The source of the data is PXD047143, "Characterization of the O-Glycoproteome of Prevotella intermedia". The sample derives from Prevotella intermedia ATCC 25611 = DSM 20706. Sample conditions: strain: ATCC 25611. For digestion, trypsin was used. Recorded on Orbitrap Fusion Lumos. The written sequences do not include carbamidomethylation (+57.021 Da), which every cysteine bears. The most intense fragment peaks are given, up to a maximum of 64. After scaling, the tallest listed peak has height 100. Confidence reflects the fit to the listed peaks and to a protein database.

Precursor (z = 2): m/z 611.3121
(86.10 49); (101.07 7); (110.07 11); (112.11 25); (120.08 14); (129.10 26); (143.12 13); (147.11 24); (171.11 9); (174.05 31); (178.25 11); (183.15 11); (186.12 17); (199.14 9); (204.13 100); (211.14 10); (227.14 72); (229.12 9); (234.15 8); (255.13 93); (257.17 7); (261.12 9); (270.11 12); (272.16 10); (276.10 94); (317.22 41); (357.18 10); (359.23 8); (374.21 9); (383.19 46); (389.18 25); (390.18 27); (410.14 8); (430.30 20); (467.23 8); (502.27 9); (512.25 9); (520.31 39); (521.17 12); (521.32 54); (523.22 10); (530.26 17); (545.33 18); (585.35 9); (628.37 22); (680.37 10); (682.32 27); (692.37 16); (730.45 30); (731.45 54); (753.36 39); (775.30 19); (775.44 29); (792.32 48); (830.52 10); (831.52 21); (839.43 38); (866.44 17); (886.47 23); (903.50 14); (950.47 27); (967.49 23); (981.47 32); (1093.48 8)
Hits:
  [Delta:H(2)C(2)]-LDQFM[Oxidation]DLIGK - 90%
Precursor error: -1.2 ppm
Share of listed intensity explained: 56%
Bond coverage: 8 of 9
Observed mass: 1220.610 Da
Peak identities: 86.10 [L/I immonium], 101.07 [Q immonium], 112.11 [a(1)], 120.08 [F immonium], 129.10 [y(1)-18], 143.12 [int(IG-28)], 147.11 [y(1)], 171.11 [int(IG)], 186.12 [y(2)-18], 204.13 [y(2)], 227.14 [a(2)], 229.12 [int(DL)], 255.13 [b(2)], 317.22 [y(3)], 383.19 [b(3)], 410.14 [int(FM[Oxidation]D)], 430.30 [y(4)], 502.27 [a(4)], 512.25 [b(4)-18], 523.22 [int(FM[Oxidation]DL)], 530.26 [b(4)], 545.33 [y(5)], 628.37 [y(6)-64], 692.37 [y(6)], 775.30 [b(6)-17], 775.44 [y(7)-64], 792.32 [b(6)], 839.43 [y(7)], 903.50 [y(8)-64], 950.47 [y(8)-17], 967.49 [y(8)]